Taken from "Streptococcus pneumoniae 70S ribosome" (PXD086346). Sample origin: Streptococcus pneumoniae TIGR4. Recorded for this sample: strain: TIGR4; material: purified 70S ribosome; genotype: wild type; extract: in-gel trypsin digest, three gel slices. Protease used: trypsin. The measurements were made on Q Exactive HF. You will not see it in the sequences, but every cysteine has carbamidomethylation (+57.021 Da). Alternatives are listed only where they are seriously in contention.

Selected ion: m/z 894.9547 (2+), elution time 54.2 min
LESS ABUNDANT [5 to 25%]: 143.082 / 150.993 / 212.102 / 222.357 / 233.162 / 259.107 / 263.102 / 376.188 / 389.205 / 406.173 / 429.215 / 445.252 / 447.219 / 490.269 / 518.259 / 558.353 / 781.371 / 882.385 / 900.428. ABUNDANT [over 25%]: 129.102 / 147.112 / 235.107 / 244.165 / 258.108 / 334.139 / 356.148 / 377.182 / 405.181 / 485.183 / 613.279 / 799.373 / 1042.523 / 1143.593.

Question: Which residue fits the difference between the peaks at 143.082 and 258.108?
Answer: Subtraction gives 115.026, which matches the residue mass of aspartate (D) (115.027).

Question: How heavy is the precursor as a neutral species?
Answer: 1787.895 Da = 2 × (m/z − 1.00728).

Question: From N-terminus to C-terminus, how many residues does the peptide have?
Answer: 16 residues.

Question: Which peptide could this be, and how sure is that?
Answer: AADFLQTPEEEKSVPK, probability 99%

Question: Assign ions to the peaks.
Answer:
ion	m/z
y1	147.11
y2	244.17
y5	558.35
y9	1042.52
y10	1143.59
b2	143.08
b3	258.11
b4	405.18
b5	518.26
y1-H2O	129.10
a4	377.18
DF-CO internal	235.11
DF internal	263.10
ADF internal	334.14
PEE internal	356.15
DFL internal	376.19
PEEEK internal	613.28

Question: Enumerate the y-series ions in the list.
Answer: y1, y2, y5, y9 and y10.

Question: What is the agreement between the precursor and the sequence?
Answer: The error is +0.4 ppm relative to the theoretical m/z of 894.9543.